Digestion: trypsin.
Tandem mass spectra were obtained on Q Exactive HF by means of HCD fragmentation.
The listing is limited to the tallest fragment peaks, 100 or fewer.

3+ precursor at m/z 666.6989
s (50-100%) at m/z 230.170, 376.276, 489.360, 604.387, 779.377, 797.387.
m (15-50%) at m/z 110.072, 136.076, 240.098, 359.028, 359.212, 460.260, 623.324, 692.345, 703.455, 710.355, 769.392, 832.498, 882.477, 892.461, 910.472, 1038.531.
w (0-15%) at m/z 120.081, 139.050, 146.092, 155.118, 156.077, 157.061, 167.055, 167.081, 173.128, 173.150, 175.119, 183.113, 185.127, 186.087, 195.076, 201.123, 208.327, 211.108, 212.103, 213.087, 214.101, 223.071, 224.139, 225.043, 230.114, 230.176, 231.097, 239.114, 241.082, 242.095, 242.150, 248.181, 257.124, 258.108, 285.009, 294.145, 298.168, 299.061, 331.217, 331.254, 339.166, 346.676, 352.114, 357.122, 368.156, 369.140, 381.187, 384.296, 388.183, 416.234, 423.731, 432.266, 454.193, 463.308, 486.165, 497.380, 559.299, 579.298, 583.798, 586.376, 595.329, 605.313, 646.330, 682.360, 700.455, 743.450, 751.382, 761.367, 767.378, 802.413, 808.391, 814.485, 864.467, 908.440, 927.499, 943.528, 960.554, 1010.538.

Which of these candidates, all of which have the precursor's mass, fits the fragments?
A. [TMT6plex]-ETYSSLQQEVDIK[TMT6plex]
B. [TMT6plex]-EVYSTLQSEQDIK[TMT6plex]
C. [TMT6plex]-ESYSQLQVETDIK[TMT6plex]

Pick A, [TMT6plex]-ETYSSLQQEVDIK[TMT6plex]. Matched b and y ions per candidate: 13 for A, 5 for B and 4 for C.

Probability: 0.99
Interpreted peaks: Imm-Y (136.076) | internal SL-CO (173.128) | internal SL-H2O (183.113) | internal SL (201.123) | internal QE-CO (230.114) | tag ion (230.170) | internal QE-H2O (240.098) | internal LQ (242.150) | internal QQ (257.124) | internal QE (258.108) | a_1 (331.217) | b_1 (359.212) | y_1 (376.276) | a_2 (432.266) | b_2 (460.260) | y_2 (489.360) | y_3-H2O (586.376) | a_3 (595.329) | y_3 (604.387) | b_3-H2O (605.313) | b_3 (623.324) | a_4 (682.360) | b_4-H2O (692.345) | y_4 (703.455) | b_4 (710.355) | a_5 (769.392) | b_5-H2O (779.377) | b_5 (797.387) | y_5-H2O (814.485) | y_5 (832.498) | a_6 (882.477) | b_6-H2O (892.461) | b_6 (910.472) | y_6-NH3 (943.528) | y_6 (960.554) | a_7 (1010.538) | b_7 (1038.531)